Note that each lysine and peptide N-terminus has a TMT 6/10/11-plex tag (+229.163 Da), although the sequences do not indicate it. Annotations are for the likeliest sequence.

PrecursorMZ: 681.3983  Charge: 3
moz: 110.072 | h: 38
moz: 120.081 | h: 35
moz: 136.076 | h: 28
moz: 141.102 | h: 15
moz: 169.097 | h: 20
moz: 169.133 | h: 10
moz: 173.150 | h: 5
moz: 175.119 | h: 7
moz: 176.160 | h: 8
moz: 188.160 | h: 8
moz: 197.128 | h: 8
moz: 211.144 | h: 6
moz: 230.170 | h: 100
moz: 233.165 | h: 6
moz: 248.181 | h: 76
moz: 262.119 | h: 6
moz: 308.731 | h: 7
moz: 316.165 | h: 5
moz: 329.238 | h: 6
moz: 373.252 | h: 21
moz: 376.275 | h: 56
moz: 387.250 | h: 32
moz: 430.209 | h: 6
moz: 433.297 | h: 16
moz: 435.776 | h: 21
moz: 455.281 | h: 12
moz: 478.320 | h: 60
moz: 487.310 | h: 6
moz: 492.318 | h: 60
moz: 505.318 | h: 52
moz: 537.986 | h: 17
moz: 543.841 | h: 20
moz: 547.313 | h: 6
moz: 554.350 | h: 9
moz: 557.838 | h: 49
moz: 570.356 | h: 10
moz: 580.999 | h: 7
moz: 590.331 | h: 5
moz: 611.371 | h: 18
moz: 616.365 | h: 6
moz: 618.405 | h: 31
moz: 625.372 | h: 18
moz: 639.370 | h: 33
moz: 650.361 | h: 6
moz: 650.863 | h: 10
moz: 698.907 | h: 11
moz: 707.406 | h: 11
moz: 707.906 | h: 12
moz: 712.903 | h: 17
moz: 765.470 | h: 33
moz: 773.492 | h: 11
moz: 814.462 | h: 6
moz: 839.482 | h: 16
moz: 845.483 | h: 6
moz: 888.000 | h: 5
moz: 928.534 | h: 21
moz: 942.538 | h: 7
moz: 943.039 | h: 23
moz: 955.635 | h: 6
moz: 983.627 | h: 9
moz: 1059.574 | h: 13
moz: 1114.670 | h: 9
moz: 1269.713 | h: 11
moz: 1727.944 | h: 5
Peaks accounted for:
* 376.275 = y1
* 505.318 = y2
* 618.405 = y3
* 765.470 = y4
* 928.534 = y5
* 1059.574 = y6
* 1269.713 = y8
* 773.492 = b3
* 387.250 = b3++
* 435.776 = b4++
* 983.627 = b5
* 492.318 = b5++
* 1114.670 = b6
* 557.838 = b6++
* 639.370 = b7++
* 712.903 = b8++
* 487.310 = y2-H2O
* 955.635 = a5
* 211.144 = internal PL
* 120.081 = imm F
* 136.076 = imm Y
* 230.170 = whole tag
Peptide: GKEPLMYFIEK
Posterior probability: 99%
Modified residues: only the fixed ones | Matched intensity: 53% | Order not fixed by the main ion series: G1-E3

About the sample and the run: Biological source: Equus caballus. Sample details: strain: Warmblood; material: gluteus medius muscle; mixed groups: myofibrillar myopathy and control horses in one TMT10 set; extract: RIPA buffer protein extract, tryptic peptides. The proteins had been digested by trypsin. Instrument | Q Exactive HF.